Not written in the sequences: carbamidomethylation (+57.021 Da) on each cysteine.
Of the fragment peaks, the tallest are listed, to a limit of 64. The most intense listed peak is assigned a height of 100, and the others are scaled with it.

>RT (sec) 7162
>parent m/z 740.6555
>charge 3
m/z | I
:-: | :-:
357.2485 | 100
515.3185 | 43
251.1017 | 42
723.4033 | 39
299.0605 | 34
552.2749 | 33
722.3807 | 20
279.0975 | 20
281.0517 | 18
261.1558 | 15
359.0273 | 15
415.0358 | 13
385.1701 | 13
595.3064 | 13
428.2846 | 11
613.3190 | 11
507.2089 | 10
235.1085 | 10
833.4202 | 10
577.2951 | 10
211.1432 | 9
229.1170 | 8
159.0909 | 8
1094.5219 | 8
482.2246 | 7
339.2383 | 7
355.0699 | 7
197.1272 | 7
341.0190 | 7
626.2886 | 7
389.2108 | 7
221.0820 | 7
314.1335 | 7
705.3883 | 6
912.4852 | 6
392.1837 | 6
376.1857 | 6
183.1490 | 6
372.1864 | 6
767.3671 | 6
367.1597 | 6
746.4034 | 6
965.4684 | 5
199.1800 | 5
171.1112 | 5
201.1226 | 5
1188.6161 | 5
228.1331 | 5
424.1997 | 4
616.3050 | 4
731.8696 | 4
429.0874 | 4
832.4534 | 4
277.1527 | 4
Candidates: {"DYLDFLDDEEDQGIYQNK": "99%"}
PTMs: none | Calculated monoisotopic mass: 2218.9542 Da | Precursor mass error: -4.3 ppm | Matched intensity: 28% | Neutral mass: 2218.945 Da | Residues whose order the peaks leave open: D1-Y2, F5-L6, D7-E9, D11-Q12, G13-I14, N17-K18
Fragment annotation: {"261.1558": "y2", "389.2108": "y3", "552.2749": "y4", "722.3807": "y6", "965.4684": "y8", "1094.5219": "y9", "279.0975": "b2", "392.1837": "b3", "507.2089": "b4", "767.3671": "b6", "372.1864": "y3-NH3", "833.4202": "y7-NH3", "251.1017": "a2", "376.1857": "internal-LDF"}

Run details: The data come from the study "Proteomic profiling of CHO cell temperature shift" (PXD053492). Species sampled: Cricetulus griseus. The sample: strain: CHO-K1 (monoclonal antibody producing); material: cells; medium: SFM-II; treatment: temperature shift to 31 °C. The protein sample was treated with trypsin for digestion. The instrument in this experiment was Orbitrap Eclipse; ions were fragmented by HCD.